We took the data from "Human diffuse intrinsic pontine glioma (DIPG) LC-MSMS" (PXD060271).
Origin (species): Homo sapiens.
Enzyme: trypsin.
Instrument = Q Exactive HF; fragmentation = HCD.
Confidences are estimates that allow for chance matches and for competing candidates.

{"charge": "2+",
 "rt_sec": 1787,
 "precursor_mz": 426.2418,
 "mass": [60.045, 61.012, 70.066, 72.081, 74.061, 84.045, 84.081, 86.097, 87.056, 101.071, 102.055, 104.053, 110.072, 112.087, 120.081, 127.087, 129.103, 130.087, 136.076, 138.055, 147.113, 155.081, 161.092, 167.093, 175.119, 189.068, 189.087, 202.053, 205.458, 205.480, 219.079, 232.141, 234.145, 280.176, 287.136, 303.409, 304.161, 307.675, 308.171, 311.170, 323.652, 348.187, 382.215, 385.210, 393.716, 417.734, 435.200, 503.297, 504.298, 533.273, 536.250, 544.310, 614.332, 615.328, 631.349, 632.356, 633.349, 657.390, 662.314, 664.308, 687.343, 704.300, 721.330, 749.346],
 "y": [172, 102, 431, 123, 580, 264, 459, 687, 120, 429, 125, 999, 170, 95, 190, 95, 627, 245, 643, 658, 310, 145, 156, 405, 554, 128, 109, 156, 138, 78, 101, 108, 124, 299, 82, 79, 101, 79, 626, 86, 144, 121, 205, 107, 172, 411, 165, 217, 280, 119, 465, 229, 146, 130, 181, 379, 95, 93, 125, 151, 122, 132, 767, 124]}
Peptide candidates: {"H(cam)LPVNSK": "70%", "(cam)-HLPVNSK": "20%"}
Protein: CCAAT/enhancer-binding protein zeta (CEBPZ, Q03701) | Location: 791-797 | Measured neutral mass: 850.469 Da
Marked peaks under the best match:
- 60.045: S immonium
- 70.066: P immonium
- 72.081: V immonium
- 84.081: K-NH3 immonium
- 86.097: L/I immonium
- 87.056: N immonium
- 110.072: H immonium
- 129.103: y1-H2O
- 130.087: y1-NH3
- 147.113: y1
- 167.093: a1
- 234.145: y2
- 280.176: a2
- 308.171: b2
- 311.170: int PVN
- 348.187: y3
- 417.734: prec-NH3++
- 504.298: b4
- 544.310: y5
- 657.390: y6